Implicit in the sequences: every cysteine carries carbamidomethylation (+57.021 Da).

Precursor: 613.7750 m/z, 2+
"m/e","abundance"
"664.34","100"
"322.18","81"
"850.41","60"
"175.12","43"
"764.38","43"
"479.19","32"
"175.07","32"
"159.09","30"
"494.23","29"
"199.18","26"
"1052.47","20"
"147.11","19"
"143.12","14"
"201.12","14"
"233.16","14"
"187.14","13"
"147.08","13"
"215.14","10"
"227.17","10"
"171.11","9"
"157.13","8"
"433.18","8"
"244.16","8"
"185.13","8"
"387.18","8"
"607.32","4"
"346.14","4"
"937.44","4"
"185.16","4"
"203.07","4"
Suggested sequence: SSDSWGIGDFR (0.99)
Mods: none
Chemical formula: C53H75N15O19
Calculated mass: 1225.5364 Da
Mass error: -0.7 ppm
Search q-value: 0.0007
Ions assigned:
143.12 → internal-GI-CO
147.08 → a2
159.09 → immonium W
171.11 → internal-GI
175.07 → b2
175.12 → y1
203.07 → internal-SD
322.18 → y2
494.23 → y4
607.32 → y5
664.34 → y6
850.41 → y7
937.44 → y8
1052.47 → y9

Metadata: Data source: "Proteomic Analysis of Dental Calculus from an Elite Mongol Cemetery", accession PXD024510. Dental calculus demineralised and proteins extracted by SP3 modified for calculus, trypsin digestion; nanoLC on C18 HSS T3 column, Q Exactive or Q Exactive HF, data-dependent top-12 HCD. Conditions of this sample: organism: Homo sapiens; material: dental calculus (archaeological); extract: SP3 protein extraction, trypsin digest. Protease for the digest: trypsin.